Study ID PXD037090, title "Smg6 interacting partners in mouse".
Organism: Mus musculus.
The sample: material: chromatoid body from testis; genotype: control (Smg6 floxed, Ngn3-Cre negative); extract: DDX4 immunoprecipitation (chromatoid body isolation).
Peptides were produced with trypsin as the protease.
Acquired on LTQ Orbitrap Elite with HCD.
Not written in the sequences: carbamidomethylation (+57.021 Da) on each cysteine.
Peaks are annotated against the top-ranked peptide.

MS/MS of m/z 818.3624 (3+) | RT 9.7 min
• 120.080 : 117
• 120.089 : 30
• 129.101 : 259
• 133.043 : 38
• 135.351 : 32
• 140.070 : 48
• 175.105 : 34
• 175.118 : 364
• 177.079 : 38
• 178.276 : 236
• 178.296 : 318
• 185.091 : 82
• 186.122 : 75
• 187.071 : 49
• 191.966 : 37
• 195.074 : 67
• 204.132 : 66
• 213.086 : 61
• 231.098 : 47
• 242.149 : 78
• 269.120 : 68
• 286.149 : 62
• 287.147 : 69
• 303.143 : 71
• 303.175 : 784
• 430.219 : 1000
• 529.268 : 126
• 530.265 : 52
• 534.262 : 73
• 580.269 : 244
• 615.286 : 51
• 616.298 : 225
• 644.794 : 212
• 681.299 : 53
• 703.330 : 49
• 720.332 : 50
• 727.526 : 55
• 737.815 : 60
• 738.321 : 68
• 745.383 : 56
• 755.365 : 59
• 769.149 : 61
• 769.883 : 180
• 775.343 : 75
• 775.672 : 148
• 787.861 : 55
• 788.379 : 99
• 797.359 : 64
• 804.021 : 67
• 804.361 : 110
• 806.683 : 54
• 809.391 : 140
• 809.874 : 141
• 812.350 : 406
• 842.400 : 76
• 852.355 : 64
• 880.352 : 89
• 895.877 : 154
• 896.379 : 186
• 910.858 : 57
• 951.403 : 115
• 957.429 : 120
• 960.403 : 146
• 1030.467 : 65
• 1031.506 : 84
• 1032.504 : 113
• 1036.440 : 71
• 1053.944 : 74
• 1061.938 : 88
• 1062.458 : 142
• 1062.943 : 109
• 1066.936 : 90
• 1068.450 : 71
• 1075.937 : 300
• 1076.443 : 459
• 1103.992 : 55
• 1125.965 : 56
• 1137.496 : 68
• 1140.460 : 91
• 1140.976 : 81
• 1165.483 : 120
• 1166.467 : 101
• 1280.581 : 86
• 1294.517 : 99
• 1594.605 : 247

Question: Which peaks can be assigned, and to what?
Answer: immonium F = 120.080, immonium C(cam) = 133.043, y1 = 175.118, int(SP) = 185.091, int(EG) = 187.071, b2-H2O = 213.086, b2 = 231.098, y2-NH3 = 286.149, y2 = 303.175, y7²⁺ = 430.219, y4 = 529.268, b4 = 534.262, y10²⁺ = 580.269, y5 = 616.298, y11²⁺ = 644.794, b6 = 720.332, y13²⁺ = 737.815, y13²⁺ isotope = 738.321, y6-NH3 = 755.365, y20³⁺ = 775.343, y20³⁺ isotope = 775.672, precursor-H2O³⁺ = 812.350, y7-NH3 = 842.400, a7 = 852.355, b7 = 880.352, y16²⁺ = 895.877, y16²⁺ isotope = 896.379, b16-NH3²⁺ = 910.858, y17-H2O²⁺ = 951.403, y8-NH3 = 957.429, y17²⁺ = 960.403, b9 = 1036.440, b19-H2O²⁺ = 1066.936, b19²⁺ = 1075.937, b19²⁺ isotope = 1076.443, b10 = 1165.483, b11 = 1294.517, b14 = 1594.605

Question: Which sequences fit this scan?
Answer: ETFREGCVGEEGQDSRSPEQR [99%]